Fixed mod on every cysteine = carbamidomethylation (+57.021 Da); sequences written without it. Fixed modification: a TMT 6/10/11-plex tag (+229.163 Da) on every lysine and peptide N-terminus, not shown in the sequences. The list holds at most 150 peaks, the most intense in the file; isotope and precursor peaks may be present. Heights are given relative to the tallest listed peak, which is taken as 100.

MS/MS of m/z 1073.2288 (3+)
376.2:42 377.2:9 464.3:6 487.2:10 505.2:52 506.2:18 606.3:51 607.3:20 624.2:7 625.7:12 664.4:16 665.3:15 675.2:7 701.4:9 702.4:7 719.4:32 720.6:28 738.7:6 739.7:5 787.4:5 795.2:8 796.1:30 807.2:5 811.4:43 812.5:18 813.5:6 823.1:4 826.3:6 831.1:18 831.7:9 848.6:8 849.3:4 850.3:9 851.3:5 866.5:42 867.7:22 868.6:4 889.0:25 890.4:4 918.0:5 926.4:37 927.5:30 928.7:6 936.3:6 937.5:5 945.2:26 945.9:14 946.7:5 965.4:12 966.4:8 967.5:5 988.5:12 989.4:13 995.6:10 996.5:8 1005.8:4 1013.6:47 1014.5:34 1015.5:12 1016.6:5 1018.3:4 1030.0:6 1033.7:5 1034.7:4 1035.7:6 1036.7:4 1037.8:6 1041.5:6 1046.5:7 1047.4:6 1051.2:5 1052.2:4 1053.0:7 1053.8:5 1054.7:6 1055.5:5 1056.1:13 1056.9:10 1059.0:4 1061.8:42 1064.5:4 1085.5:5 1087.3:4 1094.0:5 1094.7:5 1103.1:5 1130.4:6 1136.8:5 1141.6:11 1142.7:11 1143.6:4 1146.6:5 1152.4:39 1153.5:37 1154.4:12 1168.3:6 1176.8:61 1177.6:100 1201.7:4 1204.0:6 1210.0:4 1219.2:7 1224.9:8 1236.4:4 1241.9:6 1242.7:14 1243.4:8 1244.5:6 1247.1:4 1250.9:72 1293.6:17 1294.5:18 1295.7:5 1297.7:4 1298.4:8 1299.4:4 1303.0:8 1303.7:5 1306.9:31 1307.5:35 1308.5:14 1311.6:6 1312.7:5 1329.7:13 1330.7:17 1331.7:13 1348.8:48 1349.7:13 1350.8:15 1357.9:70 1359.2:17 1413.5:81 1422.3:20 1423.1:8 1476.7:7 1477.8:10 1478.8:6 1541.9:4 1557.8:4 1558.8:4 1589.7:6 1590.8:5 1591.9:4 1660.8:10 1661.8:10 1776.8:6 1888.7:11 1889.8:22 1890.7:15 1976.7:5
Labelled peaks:
| m/z | ion |
|---|---|
| 376.2 | y1 +K |
| 505.2 | y2 +E |
| 606.3 | y3 +T |
| 719.4 | y4 +L |
| 866.5 | y5 +F |
| 1013.6 | y6 +F |
| 1141.6 | y7 +Q |
| 1242.7 | y8 +T |
| 1329.7 | y9 +S |
| 1557.8 | y11 +DL |
| 1033.7 | y16 2+ |
| 1146.6 | y18 2+ +PE |
| 464.3 | b2 +SM[+15.9949] |
| 664.4 | b4 +TV |
| 811.4 | b5 +F |
| 926.4 | b6 +D |
| 1152.4 | b8 +PE |
| 1476.7 | b11 +PVQ |
| 1589.7 | b12 +L |
| 1660.8 | b13 +A |
| 831.1 | b13 2+ |
| 945.2 | b15 2+ +DL |
| 988.5 | b16 2+ +S |
| 1103.1 | b18 2+ +TQ |
| 1176.8 | b19 2+ +F |
| 1306.9 | b21 2+ +FL |
| 701.4 | y4-H2O |
| 848.6 | y5-H2O |
| 1330.7 | b10-H2O |
| 1030.0 | b17-H2O 2+ |
| 1094.0 | b18-H2O 2+ |
| 1297.7 | b21-H2O 2+ |
| 377.2 | y1 isotope |
| 506.2 | y2 isotope |
| 607.3 | y3 isotope |
| 812.5 | b5 isotope |
| 867.7 | y5 isotope |
| 1014.5 | y6 isotope |
| 1331.7 | b10-H2O isotope |
| 1558.8 | y11 isotope |
| 1590.8 | b12 isotope |
| 1661.8 | b13 isotope |
Proposed sequence: SM[+15.9949]TVFDPEPVQLADLSTQFFLTEK (secure, 99%)
Modified residues: oxidation on M2
Elemental formula: C141[13C]8H231N29[15N]2O45S
Theoretical neutral mass: 3216.6670 Da
Precursor mass error: -0.8 ppm
Taxon: Saccharomyces cerevisiae

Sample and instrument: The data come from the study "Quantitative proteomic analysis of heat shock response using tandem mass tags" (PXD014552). The sample was obtained from Saccharomyces cerevisiae. Reduction (TCEP), alkylation (iodoacetamide), chloroform-methanol cleanup, trypsin digestion, Sep-Pak desalting, TMT 2-plex labelling, basic-pH C18 fractionation into super-fractions, nano-LC C18 on Orbitrap Fusion/Lumos with CID MS2 ion trap and SPS-HCD MS3 (multinotch). Recorded for this sample: run type: fraction series; method: TMT 2-plex, multinotch SPS-MS3, Orbitrap Fusion; fraction: super-fraction 10. Low-resolution MS/MS; allow 0.5 m/z on fragment masses.